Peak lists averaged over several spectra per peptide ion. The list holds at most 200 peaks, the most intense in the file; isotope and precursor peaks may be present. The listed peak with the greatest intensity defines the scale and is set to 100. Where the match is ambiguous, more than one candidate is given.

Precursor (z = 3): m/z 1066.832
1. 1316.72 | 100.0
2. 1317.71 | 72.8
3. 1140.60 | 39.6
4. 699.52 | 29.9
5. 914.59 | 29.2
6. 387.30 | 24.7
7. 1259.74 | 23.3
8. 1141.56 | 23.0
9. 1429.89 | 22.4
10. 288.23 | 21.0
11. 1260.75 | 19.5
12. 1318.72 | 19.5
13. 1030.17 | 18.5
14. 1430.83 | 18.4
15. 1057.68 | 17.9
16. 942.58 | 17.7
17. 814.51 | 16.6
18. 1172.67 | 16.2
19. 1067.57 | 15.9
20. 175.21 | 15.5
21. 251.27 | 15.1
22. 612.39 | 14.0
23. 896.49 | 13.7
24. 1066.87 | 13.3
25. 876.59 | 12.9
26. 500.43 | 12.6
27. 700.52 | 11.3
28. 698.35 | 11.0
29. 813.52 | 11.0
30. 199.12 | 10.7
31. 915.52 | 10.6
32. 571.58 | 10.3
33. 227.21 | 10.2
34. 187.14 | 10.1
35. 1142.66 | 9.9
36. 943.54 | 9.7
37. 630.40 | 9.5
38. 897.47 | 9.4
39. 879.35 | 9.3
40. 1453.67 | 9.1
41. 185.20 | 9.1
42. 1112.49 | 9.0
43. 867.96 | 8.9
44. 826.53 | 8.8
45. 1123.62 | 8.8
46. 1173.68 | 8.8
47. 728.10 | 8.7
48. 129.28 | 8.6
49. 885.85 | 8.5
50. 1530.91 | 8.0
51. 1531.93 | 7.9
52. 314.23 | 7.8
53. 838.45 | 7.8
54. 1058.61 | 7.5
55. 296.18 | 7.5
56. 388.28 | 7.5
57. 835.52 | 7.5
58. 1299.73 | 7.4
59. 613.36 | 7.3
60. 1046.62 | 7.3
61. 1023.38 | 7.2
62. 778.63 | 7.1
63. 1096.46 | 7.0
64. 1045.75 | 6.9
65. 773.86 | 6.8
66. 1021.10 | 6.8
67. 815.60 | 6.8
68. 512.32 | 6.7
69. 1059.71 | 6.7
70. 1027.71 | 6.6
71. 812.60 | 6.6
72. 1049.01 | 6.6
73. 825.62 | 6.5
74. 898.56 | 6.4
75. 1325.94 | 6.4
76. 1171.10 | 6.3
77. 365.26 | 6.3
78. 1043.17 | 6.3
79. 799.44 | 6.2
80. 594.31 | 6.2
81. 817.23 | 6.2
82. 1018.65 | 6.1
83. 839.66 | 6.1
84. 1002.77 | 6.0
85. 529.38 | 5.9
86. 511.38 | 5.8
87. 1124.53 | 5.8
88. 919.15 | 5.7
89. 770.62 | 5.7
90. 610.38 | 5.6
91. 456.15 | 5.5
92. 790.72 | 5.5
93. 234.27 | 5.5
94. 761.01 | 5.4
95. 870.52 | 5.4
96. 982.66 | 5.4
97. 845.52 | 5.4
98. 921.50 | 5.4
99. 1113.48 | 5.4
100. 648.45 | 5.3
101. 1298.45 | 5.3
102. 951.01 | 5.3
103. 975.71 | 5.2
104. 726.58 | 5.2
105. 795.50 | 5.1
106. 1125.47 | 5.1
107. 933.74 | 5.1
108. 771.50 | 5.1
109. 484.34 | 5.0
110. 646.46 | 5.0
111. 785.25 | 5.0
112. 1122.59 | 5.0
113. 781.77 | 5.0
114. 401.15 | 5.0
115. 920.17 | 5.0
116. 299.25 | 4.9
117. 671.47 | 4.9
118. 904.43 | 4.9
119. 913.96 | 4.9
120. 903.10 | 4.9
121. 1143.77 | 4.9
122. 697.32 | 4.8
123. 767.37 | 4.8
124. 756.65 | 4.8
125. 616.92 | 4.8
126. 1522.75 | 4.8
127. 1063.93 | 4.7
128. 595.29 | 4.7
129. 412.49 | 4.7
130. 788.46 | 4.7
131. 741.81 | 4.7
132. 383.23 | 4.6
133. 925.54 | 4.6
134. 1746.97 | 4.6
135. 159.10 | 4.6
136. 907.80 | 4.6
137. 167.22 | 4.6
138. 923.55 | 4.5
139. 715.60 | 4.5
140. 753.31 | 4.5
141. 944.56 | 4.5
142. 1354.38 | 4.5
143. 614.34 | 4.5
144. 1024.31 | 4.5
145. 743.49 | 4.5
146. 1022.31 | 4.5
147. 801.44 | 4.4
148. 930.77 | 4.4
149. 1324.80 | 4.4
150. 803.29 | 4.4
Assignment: LHNFGEDTPEPSESGATIGSDDQDQALVLR
Posterior probability: 99%
Also possible: none in contention
Intensity explained: 55%; Bond coverage: 24 of 29
Peak labels:
175.21  y1
288.23  y2
387.30  y3
500.43  y4
571.58  y5
699.52  y6
814.51  y7
942.58  y8
1057.68  y9
1172.67  y10
1259.74  y11
630.40  y11^2
1316.72  y12
1429.89  y13
1530.91  y14
801.44  y15^2
1030.17  y20^2
251.27  b2
365.26  b3
512.32  b4
698.35  b6
813.52  b7
914.59  b8
1140.60  b10
1324.80  b12
1453.67  b13
799.44  b15^2
885.85  b17^2
925.54  y8-NH3
1299.73  y12-NH3
896.49  b8-H2O
1122.59  b10-H2O
1123.62  b10-NH3
1522.75  b14-H2O
876.59  b17-H2O^2
388.28  y3 13C
700.52  y6 13C
815.60  y7 13C
915.52  b8 13C
943.54  y8 13C
1058.61  y9 13C
1124.53  b10-NH3 13C
1141.56  b10 13C
1173.68  y10 13C
1260.75  y11 13C
1317.71  y12 13C
1430.83  y13 13C
1531.93  y14 13C

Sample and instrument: organism=Zea mays. Fragment ions were generated by HCD. Fragment tolerance: 0.5 m/z.